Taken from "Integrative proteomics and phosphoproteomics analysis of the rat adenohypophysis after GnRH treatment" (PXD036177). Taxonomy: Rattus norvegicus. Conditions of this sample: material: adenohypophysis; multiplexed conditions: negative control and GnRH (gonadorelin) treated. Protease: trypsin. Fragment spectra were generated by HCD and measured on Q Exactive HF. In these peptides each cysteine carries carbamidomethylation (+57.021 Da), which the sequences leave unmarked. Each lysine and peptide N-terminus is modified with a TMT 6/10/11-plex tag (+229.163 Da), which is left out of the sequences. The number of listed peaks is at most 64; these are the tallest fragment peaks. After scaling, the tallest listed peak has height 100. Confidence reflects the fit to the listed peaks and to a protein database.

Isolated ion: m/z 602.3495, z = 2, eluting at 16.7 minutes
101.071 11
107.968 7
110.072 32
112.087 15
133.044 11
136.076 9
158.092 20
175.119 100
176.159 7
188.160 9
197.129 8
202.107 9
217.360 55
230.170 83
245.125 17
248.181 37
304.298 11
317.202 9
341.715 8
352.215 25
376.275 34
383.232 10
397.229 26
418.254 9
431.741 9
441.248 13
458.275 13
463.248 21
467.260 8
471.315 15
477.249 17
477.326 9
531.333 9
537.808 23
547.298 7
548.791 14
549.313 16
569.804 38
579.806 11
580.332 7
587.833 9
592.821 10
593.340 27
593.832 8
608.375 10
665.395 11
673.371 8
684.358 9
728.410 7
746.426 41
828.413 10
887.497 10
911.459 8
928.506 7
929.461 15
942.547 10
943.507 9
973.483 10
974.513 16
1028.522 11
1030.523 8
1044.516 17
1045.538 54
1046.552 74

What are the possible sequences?
1. STLSQPVSR (very strong)

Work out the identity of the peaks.
| m/z | ion |
|---|---|
| 175.119 | y1 |
| 458.275 | y4 |
| 673.371 | y6 |
| 887.497 | y8 |
| 317.202 | b1 |
| 418.254 | b2 |
| 531.333 | b3 |
| 746.426 | b5 |
| 942.547 | b7 |
| 158.092 | y1-NH3 |
| 245.125 | y2-NH3 |
| 441.248 | y4-NH3 |
| 728.410 | b5-H2O |
| 593.340 | parent-H2O++ |
| 593.832 | parent-NH3++ |
| 101.071 | imm. Q |
| 112.087 | imm. R-NH3 |
| 230.170 | whole tag |

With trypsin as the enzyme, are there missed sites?
None were missed.

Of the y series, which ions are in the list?
y1, y4, y6 and y8.

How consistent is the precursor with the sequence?
Theoretical m/z = 602.3484, thus error = +1.9 ppm.